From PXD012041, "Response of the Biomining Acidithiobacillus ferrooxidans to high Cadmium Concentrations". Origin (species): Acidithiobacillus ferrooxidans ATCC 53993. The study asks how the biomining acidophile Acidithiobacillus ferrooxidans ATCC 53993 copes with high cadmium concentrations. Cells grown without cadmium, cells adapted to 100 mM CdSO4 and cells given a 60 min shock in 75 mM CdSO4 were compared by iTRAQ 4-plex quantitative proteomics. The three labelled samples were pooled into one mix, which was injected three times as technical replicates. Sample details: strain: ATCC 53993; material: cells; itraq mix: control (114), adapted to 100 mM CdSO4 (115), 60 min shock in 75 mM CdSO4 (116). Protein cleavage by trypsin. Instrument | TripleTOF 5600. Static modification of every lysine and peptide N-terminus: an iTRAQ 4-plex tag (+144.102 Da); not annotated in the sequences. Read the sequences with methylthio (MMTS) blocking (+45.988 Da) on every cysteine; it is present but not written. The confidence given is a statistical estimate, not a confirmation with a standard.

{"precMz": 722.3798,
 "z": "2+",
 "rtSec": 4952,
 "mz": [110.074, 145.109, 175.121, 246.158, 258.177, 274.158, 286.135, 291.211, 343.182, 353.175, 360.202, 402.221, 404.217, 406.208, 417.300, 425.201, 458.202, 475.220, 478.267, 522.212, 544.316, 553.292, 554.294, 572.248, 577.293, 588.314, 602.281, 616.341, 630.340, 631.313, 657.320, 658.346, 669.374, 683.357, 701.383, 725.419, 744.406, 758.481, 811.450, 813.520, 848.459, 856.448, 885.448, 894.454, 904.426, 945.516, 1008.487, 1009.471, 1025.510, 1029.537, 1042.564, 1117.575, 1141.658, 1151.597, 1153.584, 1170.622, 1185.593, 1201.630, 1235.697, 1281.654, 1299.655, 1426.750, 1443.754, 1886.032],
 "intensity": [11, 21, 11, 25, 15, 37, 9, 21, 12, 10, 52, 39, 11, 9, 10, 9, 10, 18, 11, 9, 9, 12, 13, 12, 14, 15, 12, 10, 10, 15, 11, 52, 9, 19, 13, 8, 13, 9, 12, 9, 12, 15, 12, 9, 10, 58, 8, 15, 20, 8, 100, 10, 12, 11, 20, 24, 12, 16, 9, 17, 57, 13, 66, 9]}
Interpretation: EQPPFLLDGQR [99%]
Chemical formula: C62[13C]3H102N17[15N]O19 | Share of listed intensity explained: 34% | Bond coverage: 9 of 10 | Source protein: Riboflavin biosynthesis protein (DN052_05500, A0A2W1KTC2) | Taxon: Acidithiobacillus ferrooxidans | Neutral mass: 1442.745 Da
Peak identities: tag ion (145.109), y1+ (175.121), a1+ (246.158), y3+ (360.202), y4-NH3+ (458.202), y4+ (475.220), y10-NH3++ (577.293), y5+ (588.314), y6+ (701.383), y7+ (848.459), y8+ (945.516), y9+ (1042.564), y10-NH3+ (1153.584), y10+ (1170.622)